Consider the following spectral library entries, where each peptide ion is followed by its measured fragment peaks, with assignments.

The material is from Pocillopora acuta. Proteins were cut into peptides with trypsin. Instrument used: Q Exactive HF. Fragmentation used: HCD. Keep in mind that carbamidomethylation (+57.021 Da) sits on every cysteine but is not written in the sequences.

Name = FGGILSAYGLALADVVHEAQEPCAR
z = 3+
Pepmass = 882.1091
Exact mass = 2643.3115
m/e,relative abundance,assignment
183.1491,0.454,
201.1228,0.812,
211.1438,0.428,
228.1339,0.545,int GGI
229.1165,0.398,
233.1643,0.890,
242.1499,0.430,int GLA
251.0677,0.503,
261.1603,0.614,
262.1179,0.719,b3
272.1725,0.412,
304.1314,0.479,
347.2068,0.701,
470.2026,0.634,
503.2320,0.484,y4
569.2734,0.398,
826.3793,0.606,
831.3810,0.513,y7
887.4943,0.455,
918.4641,0.544,y17^2+
999.9842,0.581,y18^2+
1012.5153,0.584,
1028.5222,0.419,
1035.5033,0.394,y19^2+
1036.5121,0.397,
1056.4869,0.481,
1058.6121,0.427,
1079.0409,0.518,y20^2+
1079.5273,0.745,
1097.4843,1.000,y9
1098.4734,0.522,
1103.5536,0.441,
1135.5798,0.536,y21^2+
1136.5555,0.400,
1157.5039,0.400,
1167.5658,0.880,
1196.5483,0.638,y10
1216.6069,0.419,
1410.6637,0.527,y12
1481.6844,0.522,y13
END
Match probability: 99%

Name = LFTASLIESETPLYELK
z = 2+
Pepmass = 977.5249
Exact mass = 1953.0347
m/e,relative abundance,assignment
136.0756,0.266,immonium Y
147.1126,0.151,y1
233.1646,0.408,a2
254.1498,0.123,
260.1971,0.182,y2
261.1594,0.402,b2
263.1072,0.121,
296.1963,0.158,
344.1970,0.328,b3-H2O
355.1978,0.284,
362.2086,0.238,b3
371.2289,0.139,y3-H2O
373.2101,0.134,int TASL
389.2388,0.170,y3
415.2353,0.172,b4-H2O
468.2806,0.143,
484.2535,0.204,
502.2648,0.249,b5-H2O
503.2519,0.301,int PLYE
520.2781,0.154,b5
526.3044,0.197,
552.3029,0.348,y4
597.3396,0.289,
615.3505,0.301,b6-H2O
616.3439,0.208,
633.3640,0.156,b6
739.3762,0.135,
762.4393,0.973,y6
863.4866,0.407,y7
939.4841,0.123,
992.5312,0.225,y8
1000.4767,0.168,
1000.8015,0.140,
1079.5625,0.685,y9
1190.5934,0.244,y10-H2O
1208.6041,1.000,y10
1321.6893,0.919,y11
1434.7727,0.264,y12
1521.8090,0.324,y13
1592.8534,0.121,y14
END
Match probability: 99%